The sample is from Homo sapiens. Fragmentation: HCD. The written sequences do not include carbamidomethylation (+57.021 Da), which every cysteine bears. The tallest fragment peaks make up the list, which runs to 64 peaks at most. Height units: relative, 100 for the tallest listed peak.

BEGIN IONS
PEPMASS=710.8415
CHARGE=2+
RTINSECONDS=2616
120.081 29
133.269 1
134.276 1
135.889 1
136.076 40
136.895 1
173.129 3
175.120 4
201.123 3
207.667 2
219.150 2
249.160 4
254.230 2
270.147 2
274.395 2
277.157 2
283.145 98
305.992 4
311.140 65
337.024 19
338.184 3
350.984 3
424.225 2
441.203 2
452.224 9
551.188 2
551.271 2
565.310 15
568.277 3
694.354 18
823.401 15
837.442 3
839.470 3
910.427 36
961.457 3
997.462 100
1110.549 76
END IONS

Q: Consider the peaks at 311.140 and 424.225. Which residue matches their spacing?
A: The peaks are 113.085 apart, matching leucine or isoleucine (L/I) with residue mass 113.084.

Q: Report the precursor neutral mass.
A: Mass (neutral) 1419.668 Da, computed as (m/z − 1.00728) × 2.

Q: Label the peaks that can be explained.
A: y1 +R 175.120; y2 +Y 338.184; y3 +N 452.224; y4 +L 565.310; y5 +E 694.354; y6 +E 823.401; y7 +S 910.427; y8 +S 997.462; y9 +L 1110.549; b2 +FY 311.140; b3 +L 424.225; a2 283.145; internal LS-CO 173.129; internal LS 201.123; internal YL-CO 249.160; internal YL 277.157; F immonium 120.081; Y immonium 136.076

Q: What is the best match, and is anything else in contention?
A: FYLSSEELNYR [very high, 99%]